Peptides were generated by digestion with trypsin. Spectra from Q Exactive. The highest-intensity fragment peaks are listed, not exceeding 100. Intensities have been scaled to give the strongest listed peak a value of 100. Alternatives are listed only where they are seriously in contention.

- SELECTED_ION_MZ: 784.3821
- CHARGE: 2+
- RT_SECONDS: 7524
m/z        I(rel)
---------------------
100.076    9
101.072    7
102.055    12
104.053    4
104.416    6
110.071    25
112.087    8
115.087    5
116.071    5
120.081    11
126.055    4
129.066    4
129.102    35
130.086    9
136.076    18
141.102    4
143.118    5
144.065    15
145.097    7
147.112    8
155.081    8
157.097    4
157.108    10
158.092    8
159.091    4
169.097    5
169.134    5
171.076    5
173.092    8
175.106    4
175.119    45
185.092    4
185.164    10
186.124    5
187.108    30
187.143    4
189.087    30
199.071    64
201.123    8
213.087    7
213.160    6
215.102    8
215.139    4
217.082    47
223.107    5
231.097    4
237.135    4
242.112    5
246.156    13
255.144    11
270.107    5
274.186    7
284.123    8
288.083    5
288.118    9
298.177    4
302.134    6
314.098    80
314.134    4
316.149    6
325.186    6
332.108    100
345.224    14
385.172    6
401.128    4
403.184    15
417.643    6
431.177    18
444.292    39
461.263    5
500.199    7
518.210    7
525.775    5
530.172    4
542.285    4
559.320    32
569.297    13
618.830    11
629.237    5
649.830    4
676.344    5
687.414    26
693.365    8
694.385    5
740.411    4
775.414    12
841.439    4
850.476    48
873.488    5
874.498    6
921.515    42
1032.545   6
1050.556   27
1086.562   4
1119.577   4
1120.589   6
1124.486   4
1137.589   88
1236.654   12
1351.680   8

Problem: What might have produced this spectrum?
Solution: DTDVSEAYKDVVAR (secure)

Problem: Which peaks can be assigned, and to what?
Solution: imm. E (102.055), imm. R-NH3 (112.087), imm. Y (136.076), y1-H2O (157.108), y1-NH3 (158.092), internal-VS-H2O (169.097), y1 (175.119), internal-VS (187.108), a2 (189.087), b2-H2O (199.071), internal-DV (215.102), b2 (217.082), y2 (246.156), internal-SEA-H2O (270.107), internal-DVS-H2O (284.123), internal-SEA (288.118), internal-DVS (302.134), b3-H2O (314.098), internal-TDV (316.149), b3 (332.108), y3 (345.224), a4 (403.184), b4 (431.177), y4 (444.292), y8 2+ (461.263), b5-H2O (500.199), b5 (518.210), y5 (559.320), y10 2+ (569.297), y11 2+ (618.830), b6-H2O (629.237), y12 2+ (676.344), y6 (687.414), y7 (850.476), y8 (921.515), y9-H2O (1032.545), y9 (1050.556), y10-H2O (1119.577), y10 (1137.589), y11 (1236.654), y12 (1351.680)

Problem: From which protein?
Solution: Septum site-determining protein MinD (minD, A0ABR4RAY7), residues 249 to 262.